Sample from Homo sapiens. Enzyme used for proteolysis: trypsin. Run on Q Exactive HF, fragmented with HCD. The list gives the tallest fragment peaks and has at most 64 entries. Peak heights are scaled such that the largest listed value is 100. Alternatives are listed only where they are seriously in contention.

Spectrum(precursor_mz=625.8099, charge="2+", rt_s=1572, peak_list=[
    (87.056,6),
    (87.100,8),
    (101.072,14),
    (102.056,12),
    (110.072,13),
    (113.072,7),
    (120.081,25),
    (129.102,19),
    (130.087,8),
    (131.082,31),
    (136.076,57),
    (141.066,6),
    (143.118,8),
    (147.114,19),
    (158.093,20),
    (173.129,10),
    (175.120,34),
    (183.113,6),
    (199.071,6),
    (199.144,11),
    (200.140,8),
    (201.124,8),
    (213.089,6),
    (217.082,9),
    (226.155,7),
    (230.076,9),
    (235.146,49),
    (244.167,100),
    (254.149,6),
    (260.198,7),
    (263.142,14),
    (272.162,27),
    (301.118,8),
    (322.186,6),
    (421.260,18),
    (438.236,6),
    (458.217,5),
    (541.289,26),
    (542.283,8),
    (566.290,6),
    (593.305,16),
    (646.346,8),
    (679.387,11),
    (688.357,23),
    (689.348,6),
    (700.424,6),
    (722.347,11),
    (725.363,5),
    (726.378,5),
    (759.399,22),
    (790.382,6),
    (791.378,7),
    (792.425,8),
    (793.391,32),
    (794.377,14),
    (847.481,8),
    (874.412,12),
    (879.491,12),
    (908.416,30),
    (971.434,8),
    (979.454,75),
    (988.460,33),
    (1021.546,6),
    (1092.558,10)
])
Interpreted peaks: 102.06: E immonium, 120.08: F immonium, 131.08: a1, 158.09: y1-NH3, 175.12: y1, 244.17: a2, 254.15: b2-H2O, 272.16: b2, 322.19: y2, 421.26: y3, 458.22: b4, 593.31: y5, 722.35: y6, 793.39: y7, 908.42: y8, 979.45: y9
Candidate: [Carbamidomethyl]-TLADAEGDVFR
Estimated probability: 60%
Other contenders: -
Precursor neutral mass: 1249.605 Da